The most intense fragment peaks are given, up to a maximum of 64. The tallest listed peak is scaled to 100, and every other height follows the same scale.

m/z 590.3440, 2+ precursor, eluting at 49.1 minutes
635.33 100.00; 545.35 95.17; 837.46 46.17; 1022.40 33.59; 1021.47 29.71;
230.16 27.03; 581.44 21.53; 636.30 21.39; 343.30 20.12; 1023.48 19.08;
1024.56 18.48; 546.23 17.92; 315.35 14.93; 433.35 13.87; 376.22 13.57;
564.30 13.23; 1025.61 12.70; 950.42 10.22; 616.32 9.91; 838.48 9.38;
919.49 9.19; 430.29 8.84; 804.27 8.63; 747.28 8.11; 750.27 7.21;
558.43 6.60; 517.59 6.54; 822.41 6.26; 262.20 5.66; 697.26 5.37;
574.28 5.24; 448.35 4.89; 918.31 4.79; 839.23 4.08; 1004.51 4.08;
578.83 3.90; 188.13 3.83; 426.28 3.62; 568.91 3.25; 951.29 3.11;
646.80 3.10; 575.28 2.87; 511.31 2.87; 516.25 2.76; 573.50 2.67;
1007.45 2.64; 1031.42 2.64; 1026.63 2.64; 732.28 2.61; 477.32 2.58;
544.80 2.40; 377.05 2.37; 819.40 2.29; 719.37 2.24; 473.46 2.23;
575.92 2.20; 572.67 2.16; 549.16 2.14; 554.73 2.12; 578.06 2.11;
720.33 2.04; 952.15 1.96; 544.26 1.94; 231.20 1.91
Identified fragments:
376.22	y1+ +K(+229.16)
433.35	y2+ +G
564.30	y3+ +M
635.33	y4+ +A
750.27	y5+ +D
837.46	y6+ +S
343.30	b1+ +(+229.16)-L
430.29	b2+ +S
545.35	b3+ +D
616.32	b4+ +A
747.28	b5+ +M
804.27	b6+ +G
732.28	y5-H2O+
819.40	y6-H2O+
315.35	a1+
719.37	a5+
581.44	precursor-H2O++
377.05	y1+ 13C
546.23	b3+ 13C
636.30	y4+ 13C
838.48	y6+ 13C
Peptide matches:
- (+229.16)-LSDAMGK(+229.16) (high)
Modifications: a TMT 6/10/11-plex tag on the N-terminus and a TMT 6/10/11-plex tag on K7; Formula: C45[13C]8H92N10[15N]2O15S; Monoisotopic mass: 1178.6735 Da; Error: -0.0 ppm; Explained intensity: 61%; Bond coverage: 6 of 6; Precursor neutral mass: 1178.673 Da

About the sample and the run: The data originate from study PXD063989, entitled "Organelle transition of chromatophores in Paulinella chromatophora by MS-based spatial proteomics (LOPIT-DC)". In terms of species, the sample is from Paulinella chromatophora. Spatial proteomics (LOPIT-DC) of the amoeba Paulinella chromatophora to map protein localisation, including the recently acquired photosynthetic chromatophore organelle. Four independent cultures were lysed and fractionated by differential ultracentrifugation into 10 fractions plus whole cell lysate, which were TMT-labelled and pooled per replicate. Sample details: material: cells; channels: 10 differential centrifugation fractions plus whole cell lysate. The protease used was trypsin. Run on Orbitrap Fusion Lumos, fragmented with CID. Fragments were measured at unit resolution, so match them within 0.5 m/z.